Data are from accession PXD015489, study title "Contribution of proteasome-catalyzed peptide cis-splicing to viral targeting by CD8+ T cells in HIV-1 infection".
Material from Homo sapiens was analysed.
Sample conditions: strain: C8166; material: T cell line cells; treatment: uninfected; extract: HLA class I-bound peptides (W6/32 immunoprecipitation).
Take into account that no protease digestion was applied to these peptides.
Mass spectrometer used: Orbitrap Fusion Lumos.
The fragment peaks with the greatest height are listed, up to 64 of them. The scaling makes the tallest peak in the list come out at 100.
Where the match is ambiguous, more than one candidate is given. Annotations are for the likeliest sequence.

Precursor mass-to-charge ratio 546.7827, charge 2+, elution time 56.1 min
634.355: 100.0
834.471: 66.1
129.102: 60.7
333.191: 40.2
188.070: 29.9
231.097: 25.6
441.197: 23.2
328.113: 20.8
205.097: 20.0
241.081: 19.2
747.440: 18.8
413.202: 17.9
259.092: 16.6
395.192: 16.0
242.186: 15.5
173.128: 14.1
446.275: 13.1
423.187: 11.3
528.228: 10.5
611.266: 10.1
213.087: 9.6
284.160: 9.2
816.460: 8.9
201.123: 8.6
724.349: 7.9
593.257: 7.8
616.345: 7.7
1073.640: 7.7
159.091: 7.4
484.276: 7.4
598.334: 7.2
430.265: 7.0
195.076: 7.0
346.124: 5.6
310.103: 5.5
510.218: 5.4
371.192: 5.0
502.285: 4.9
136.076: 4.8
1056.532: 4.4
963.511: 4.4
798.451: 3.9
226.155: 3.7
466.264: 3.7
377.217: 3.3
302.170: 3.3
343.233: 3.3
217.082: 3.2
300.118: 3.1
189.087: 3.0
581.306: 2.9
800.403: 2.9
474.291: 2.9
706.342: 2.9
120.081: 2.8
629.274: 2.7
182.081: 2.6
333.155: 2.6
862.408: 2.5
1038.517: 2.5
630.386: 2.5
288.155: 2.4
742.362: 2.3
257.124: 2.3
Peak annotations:
immonium W 159.091
internal SL-CO 173.128
internal ST 189.087
internal SL 201.123
y1 205.097
internal ES 217.082
a2 231.097
b2-H2O 241.081
internal LK 242.186
b2 259.092
internal LST-H2O 284.160
internal SLS 288.155
internal LST 302.170
b3-H2O 328.113
y2 333.191
internal TLK 343.233
b3 346.124
internal STLK 430.265
b4-H2O 441.197
y3 446.275
b5-H2O 528.228
y5-H2O 616.345
b6-H2O 629.274
y5 634.355
b7-H2O 742.362
y6 747.440
y7-H2O 816.460
y7 834.471
y8 963.511
Sequence: EESLSTLKW
Estimated probability: 0.99
Modifications: none
Elemental formula: C49H77N11O17
Mass error: +0.9 ppm
Share of listed intensity explained: 63%
Source protein: Endothelin-converting enzyme 1 (ECE1, P42892)
Position in protein: 476-484
Organism: Homo sapiens
Observed mass: 1091.551 Da